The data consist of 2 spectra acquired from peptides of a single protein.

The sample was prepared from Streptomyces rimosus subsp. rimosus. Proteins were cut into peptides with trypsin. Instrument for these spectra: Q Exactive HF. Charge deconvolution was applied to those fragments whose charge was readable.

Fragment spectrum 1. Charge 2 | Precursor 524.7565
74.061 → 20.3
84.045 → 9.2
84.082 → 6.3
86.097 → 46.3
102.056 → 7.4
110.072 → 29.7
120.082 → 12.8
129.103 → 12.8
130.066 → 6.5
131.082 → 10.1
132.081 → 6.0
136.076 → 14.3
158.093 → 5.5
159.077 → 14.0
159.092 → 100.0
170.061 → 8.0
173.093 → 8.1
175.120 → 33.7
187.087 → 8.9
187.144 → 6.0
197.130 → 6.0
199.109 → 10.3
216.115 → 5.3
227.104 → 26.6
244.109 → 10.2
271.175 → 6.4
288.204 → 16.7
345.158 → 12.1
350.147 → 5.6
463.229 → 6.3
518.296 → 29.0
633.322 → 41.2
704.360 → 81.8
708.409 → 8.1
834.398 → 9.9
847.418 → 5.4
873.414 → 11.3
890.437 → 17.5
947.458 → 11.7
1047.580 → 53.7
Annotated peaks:
ion	m/z
y1 +R	175.120
y2 +L	288.204
y4 +TE	518.296
y5 +D	633.322
y6 +A	704.360
y7 +W	890.437
y8 +G	947.458
b2 +TG	159.077
b3 +W	345.158
y1-NH3	158.093
y2-NH3	271.175
y7-NH3	873.414
a1	74.061
a2	131.082
int. GW-CO	216.115
int. GW	244.109
Imm-E-H2O	84.045
Imm-L/I	86.097
Imm-E	102.056
Imm-W	159.092
Leading candidate: TGWADTELR - 0.99

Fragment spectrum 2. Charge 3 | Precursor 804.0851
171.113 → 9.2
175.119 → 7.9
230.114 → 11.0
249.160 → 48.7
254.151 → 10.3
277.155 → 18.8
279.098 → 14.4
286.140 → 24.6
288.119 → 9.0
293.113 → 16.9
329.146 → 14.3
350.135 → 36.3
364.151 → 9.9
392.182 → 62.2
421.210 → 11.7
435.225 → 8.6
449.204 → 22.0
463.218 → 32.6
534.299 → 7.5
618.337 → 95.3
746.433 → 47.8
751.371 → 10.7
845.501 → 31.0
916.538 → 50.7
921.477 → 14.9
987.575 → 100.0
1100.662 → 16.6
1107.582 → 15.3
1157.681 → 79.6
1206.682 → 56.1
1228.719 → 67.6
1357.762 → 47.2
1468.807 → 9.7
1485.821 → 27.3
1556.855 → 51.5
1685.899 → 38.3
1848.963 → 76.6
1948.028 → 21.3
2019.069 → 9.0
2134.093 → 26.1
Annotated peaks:
ion	m/z
y1 +R	175.119
y6	618.337
y7 +K	746.433
y8 +V	845.501
y9 +A	916.538
y10 +A	987.575
y11 +I	1100.662
y12 +G	1157.681
y13 +A	1228.719
y14 +E	1357.762
y15 +Q	1485.821
y16 +A	1556.855
y17 +E	1685.899
y18 +Y	1848.963
y19 +V	1948.028
y20 +A	2019.069
y21 +D	2134.093
b2 +IY	277.155
b3 +D	392.182
b4 +A	463.218
a2	249.160
a4	435.225
int. AV	171.113
int. YD	279.098
int. DAV	286.140
int. YE	293.113
int. EAQ	329.146
int. YDA	350.135
int. YEA	364.151
int. YDAV	449.204
Leading candidate: IYDAVYEAQEAGIAAVKPGAAFR - 0.99

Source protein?
Xaa-Pro aminopeptidase (pepPI, A0ABY3Z1R9).

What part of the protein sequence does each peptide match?
TGWADTELR (38-46), IYDAVYEAQEAGIAAVKPGAAFR (334-356).

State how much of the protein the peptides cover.
Covered: 32 of 490 residues = 7%.